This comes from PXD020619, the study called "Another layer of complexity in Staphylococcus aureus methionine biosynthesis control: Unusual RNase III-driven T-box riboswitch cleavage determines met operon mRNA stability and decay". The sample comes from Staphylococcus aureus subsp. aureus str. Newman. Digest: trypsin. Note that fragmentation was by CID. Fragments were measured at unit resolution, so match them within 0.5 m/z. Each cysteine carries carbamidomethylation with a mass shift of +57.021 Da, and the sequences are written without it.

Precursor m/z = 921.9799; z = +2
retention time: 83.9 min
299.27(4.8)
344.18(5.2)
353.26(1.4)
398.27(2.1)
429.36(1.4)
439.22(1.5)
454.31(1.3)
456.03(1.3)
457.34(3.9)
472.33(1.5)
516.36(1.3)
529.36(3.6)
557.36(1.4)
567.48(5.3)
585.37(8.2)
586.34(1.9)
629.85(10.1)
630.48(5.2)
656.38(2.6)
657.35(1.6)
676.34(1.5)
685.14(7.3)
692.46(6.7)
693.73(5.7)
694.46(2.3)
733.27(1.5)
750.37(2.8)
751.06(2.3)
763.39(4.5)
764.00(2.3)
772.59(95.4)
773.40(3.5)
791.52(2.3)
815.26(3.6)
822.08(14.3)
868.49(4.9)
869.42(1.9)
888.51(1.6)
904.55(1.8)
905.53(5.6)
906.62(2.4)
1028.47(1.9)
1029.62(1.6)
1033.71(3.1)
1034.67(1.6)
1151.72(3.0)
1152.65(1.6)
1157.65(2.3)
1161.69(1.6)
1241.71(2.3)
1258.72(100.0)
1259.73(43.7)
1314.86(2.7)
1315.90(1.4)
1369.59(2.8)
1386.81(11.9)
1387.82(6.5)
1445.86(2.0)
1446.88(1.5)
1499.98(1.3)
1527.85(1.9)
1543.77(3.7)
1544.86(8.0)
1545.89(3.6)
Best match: TLEIQPQQNVYMVSGK[+8.0142] (confidence 0.99)
Modifications: a heavy SILAC label on K16
Formula: C74[13C]6H131N19[15N]2O26S
Theoretical neutral mass: 1841.9437 Da
Precursor mass error: +0.8 ppm
Share of listed intensity explained: 56%
Taxon: Staphylococcus aureus
Order taken from the database: T1-E3, P6-Q7, S14-K16
Labelled peaks:
299.27 y_3
398.27 y_4
529.36 y_5
692.46 y_6
791.52 y_7
905.53 y_8
1033.71 y_9
1258.72 y_11
629.85 y_11++
1386.81 y_12
750.37 y_13++
344.18 b_3
457.34 b_4
585.37 b_5
1151.72 b_10
1314.86 b_11
1544.86 b_13
1241.71 y_11-NH3
567.48 b_5-H2O
586.34 b_5 M+1
906.62 y_8 M+1
1152.65 b_10 M+1
1259.73 y_11 M+1
1315.90 b_11 M+1
1387.82 y_12 M+1
1545.89 b_13 M+1